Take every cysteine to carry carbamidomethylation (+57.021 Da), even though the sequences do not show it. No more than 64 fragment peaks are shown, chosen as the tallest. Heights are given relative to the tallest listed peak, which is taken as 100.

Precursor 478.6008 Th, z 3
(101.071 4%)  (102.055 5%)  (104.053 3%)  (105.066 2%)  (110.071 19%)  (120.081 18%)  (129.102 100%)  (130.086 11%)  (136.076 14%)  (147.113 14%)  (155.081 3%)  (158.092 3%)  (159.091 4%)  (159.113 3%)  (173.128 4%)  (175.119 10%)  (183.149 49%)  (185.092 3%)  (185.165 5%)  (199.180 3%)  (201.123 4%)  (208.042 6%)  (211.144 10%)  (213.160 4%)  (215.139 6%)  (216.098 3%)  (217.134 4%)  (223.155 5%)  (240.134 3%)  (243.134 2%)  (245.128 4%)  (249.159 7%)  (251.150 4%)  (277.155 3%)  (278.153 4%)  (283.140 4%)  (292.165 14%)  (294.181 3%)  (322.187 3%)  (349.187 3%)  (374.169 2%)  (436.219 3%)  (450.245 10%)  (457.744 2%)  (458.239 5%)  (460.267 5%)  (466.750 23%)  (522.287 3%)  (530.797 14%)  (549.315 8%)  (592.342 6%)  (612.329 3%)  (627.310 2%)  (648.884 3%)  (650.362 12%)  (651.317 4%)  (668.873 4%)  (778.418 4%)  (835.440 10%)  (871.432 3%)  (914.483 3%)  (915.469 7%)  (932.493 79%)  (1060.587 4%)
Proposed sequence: PIYKPGQTVQFR
Confidence: 99%
Mods: none
Elemental formula: C67H104N18O17
Calculated monoisotopic mass: 1432.7827 Da
Bonds covered: 11 of 11
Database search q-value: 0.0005
Neutral mass: 1432.781 Da
Order not shown by the fragments: none
Assignments:
175.119: y1+
322.187: y2+
450.245: y3+
549.315: y4+
650.362: y5+
778.418: y6+
835.440: y7+
932.493: y8+
466.750: y8++
1060.587: y9+
530.797: y9++
612.329: y10++
668.873: y11++
211.144: b2+
158.092: y1-NH3+
914.483: y8-H2O+
915.469: y8-NH3+
457.744: y8-H2O++
458.239: y8-NH3++
522.287: y9-NH3++
183.149: a2+
155.081: int PG
173.128: int TV-CO
201.123: int TV
249.159: int IY-CO
277.155: int IY
283.140: int PGQ
292.165: int YK
101.071: immonium Q
120.081: immonium F
136.076: immonium Y

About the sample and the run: The sample was digested using trypsin. The experiment used Q Exactive HF-X as its mass spectrometer.